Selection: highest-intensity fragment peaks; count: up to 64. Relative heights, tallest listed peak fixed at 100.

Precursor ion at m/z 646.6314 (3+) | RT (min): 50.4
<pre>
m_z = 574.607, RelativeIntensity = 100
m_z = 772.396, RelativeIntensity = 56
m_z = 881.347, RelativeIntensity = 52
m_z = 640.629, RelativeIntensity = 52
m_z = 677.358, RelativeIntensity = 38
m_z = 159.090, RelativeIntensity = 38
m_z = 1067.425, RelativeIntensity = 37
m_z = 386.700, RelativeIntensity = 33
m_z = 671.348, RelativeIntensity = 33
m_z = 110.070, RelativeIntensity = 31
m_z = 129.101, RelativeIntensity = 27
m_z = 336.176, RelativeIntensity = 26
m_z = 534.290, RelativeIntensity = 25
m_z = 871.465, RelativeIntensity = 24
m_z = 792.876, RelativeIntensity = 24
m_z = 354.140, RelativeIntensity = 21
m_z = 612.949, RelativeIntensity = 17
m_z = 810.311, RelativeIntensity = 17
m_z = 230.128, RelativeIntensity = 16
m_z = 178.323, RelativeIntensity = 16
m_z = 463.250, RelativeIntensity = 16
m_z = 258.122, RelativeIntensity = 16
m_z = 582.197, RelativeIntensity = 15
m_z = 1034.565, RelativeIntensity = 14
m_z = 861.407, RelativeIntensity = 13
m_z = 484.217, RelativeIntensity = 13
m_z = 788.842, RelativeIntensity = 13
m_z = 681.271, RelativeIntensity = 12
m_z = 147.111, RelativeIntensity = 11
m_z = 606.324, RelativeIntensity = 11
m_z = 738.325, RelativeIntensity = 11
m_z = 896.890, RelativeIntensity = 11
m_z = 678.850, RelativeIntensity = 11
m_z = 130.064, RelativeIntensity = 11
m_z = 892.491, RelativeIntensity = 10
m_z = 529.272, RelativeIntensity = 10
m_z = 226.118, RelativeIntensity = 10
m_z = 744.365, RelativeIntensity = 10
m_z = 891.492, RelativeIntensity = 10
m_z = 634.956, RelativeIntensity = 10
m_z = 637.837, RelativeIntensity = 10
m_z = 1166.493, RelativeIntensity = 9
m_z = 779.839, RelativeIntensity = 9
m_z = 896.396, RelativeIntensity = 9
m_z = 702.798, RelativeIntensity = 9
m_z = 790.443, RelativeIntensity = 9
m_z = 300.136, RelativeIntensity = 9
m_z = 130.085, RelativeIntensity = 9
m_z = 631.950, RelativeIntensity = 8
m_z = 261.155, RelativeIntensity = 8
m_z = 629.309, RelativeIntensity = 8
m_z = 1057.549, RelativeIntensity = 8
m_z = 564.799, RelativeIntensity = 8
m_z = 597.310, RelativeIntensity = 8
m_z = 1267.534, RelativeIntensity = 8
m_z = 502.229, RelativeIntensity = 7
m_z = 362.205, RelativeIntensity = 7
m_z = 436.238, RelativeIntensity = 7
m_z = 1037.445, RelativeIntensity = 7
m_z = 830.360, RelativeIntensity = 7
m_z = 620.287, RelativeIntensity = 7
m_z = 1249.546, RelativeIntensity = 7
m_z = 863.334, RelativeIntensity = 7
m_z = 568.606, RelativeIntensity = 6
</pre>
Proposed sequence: TDHC[+125.0477]VEAWVTHATTNK, probability 0.99
Mods: N-ethylmaleimide on C4 | Molecular formula: C83H124N24O28S | Share of listed intensity explained: 79% | Cleavages seen: 15 of 15 | Measured neutral mass: 1936.872 Da | Stretches of unproven order: none
Annotated peaks:
<pre>
m_z = 574.607, RelativeIntensity = 100, assignment = y14+++
m_z = 772.396, RelativeIntensity = 56, assignment = y7
m_z = 881.347, RelativeIntensity = 52, assignment = b7
m_z = 640.629, RelativeIntensity = 52, assignment = precursor-H2O+++
m_z = 677.358, RelativeIntensity = 38, assignment = unknown
m_z = 159.090, RelativeIntensity = 38, assignment = imm. W
m_z = 1067.425, RelativeIntensity = 37, assignment = b8
m_z = 386.700, RelativeIntensity = 33, assignment = y7++
m_z = 671.348, RelativeIntensity = 33, assignment = y6
m_z = 110.070, RelativeIntensity = 31, assignment = imm. H
m_z = 129.101, RelativeIntensity = 27, assignment = y1-H2O
m_z = 336.176, RelativeIntensity = 26, assignment = y6++
m_z = 534.290, RelativeIntensity = 25, assignment = y5
m_z = 871.465, RelativeIntensity = 24, assignment = y8
m_z = 792.876, RelativeIntensity = 24, assignment = y13++
m_z = 354.140, RelativeIntensity = 21, assignment = b3
m_z = 612.949, RelativeIntensity = 17, assignment = y15+++
m_z = 810.311, RelativeIntensity = 17, assignment = b6
m_z = 230.128, RelativeIntensity = 16, assignment = int(AW-CO)
m_z = 178.323, RelativeIntensity = 16, assignment = unknown
m_z = 463.250, RelativeIntensity = 16, assignment = y4
m_z = 258.122, RelativeIntensity = 16, assignment = int(AW)
m_z = 582.197, RelativeIntensity = 15, assignment = b4
m_z = 1034.565, RelativeIntensity = 14, assignment = unknown
m_z = 861.407, RelativeIntensity = 13, assignment = y14++
m_z = 484.217, RelativeIntensity = 13, assignment = unknown
m_z = 788.842, RelativeIntensity = 13, assignment = b13++
m_z = 681.271, RelativeIntensity = 12, assignment = b5
m_z = 147.111, RelativeIntensity = 11, assignment = y1
m_z = 606.324, RelativeIntensity = 11, assignment = unknown
m_z = 738.325, RelativeIntensity = 11, assignment = b12++
m_z = 896.890, RelativeIntensity = 11, assignment = unknown
m_z = 678.850, RelativeIntensity = 11, assignment = y12++
m_z = 130.064, RelativeIntensity = 11, assignment = unknown
m_z = 892.491, RelativeIntensity = 10, assignment = unknown
m_z = 529.272, RelativeIntensity = 10, assignment = y9++
m_z = 226.118, RelativeIntensity = 10, assignment = unknown
m_z = 744.365, RelativeIntensity = 10, assignment = unknown
m_z = 891.492, RelativeIntensity = 10, assignment = unknown
m_z = 634.956, RelativeIntensity = 10, assignment = unknown
m_z = 637.837, RelativeIntensity = 10, assignment = unknown
m_z = 1166.493, RelativeIntensity = 9, assignment = b9
m_z = 779.839, RelativeIntensity = 9, assignment = b13-H2O++
m_z = 896.396, RelativeIntensity = 9, assignment = b15++
m_z = 702.798, RelativeIntensity = 9, assignment = b11++
m_z = 790.443, RelativeIntensity = 9, assignment = unknown
m_z = 300.136, RelativeIntensity = 9, assignment = unknown
m_z = 130.085, RelativeIntensity = 9, assignment = y1-NH3
m_z = 631.950, RelativeIntensity = 8, assignment = unknown
m_z = 261.155, RelativeIntensity = 8, assignment = y2
m_z = 629.309, RelativeIntensity = 8, assignment = y11++
m_z = 1057.549, RelativeIntensity = 8, assignment = y9
m_z = 564.799, RelativeIntensity = 8, assignment = y10++
m_z = 597.310, RelativeIntensity = 8, assignment = unknown
m_z = 1267.534, RelativeIntensity = 8, assignment = b10
m_z = 502.229, RelativeIntensity = 7, assignment = unknown
m_z = 362.205, RelativeIntensity = 7, assignment = y3
m_z = 436.238, RelativeIntensity = 7, assignment = y8++
m_z = 1037.445, RelativeIntensity = 7, assignment = unknown
m_z = 830.360, RelativeIntensity = 7, assignment = b14-H2O++
m_z = 620.287, RelativeIntensity = 7, assignment = unknown
m_z = 1249.546, RelativeIntensity = 7, assignment = b10-H2O
m_z = 863.334, RelativeIntensity = 7, assignment = b7-H2O
m_z = 568.606, RelativeIntensity = 6, assignment = unknown
</pre>

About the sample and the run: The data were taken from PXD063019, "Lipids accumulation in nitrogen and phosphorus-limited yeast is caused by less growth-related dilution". Species in the dataset: Yarrowia lipolytica and Rhodotorula toruloides. Recorded for this sample: strain: IFO0880; material: cells; method: label-free data-dependent acquisition, Orbitrap Fusion Lumos. The proteins underwent trypsin digestion. The spectra were recorded with HCD fragmentation.